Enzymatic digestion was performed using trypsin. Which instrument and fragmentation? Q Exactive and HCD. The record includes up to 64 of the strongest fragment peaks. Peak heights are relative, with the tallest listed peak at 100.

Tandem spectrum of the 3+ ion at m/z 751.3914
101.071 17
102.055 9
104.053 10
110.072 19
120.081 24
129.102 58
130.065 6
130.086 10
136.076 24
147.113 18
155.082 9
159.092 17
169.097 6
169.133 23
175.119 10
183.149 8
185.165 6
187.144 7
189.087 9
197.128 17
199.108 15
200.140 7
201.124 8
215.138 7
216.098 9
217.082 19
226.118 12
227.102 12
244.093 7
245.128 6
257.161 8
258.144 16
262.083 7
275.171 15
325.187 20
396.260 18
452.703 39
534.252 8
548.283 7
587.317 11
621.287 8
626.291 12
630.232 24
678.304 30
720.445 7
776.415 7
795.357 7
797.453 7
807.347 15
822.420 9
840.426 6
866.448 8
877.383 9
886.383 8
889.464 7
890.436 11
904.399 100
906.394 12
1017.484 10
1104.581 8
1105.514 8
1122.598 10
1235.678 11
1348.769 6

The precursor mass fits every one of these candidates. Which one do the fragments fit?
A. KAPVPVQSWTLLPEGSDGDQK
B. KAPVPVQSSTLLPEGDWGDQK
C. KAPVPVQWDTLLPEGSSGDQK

C, namely KAPVPVQWDTLLPEGSSGDQK.

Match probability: 99%
Ion assignments:
101.071 imm. Q
102.055 imm. E
129.102 y1-H2O
130.086 y1-NH3
147.113 y1
159.092 imm. W
169.097 internal AP
169.133 internal PV-CO
187.144 internal TL-CO
189.087 internal DT-CO
197.128 internal PV
199.108 internal PE-CO
200.140 b2
215.138 internal TL
216.098 internal DQ-CO
217.082 internal DT
227.102 internal PE
244.093 internal DQ
257.161 y2-H2O
258.144 y2-NH3
275.171 y2
325.187 internal PVQ
396.260 b4
452.703 y9 2+
534.252 y5
621.287 y6
626.291 internal PVQWD
678.304 y7
720.445 b7
807.347 y8
886.383 y9-H2O
904.399 y9
1017.484 y10
1104.581 b10-H2O
1122.598 b10
1235.678 b11
1348.769 b12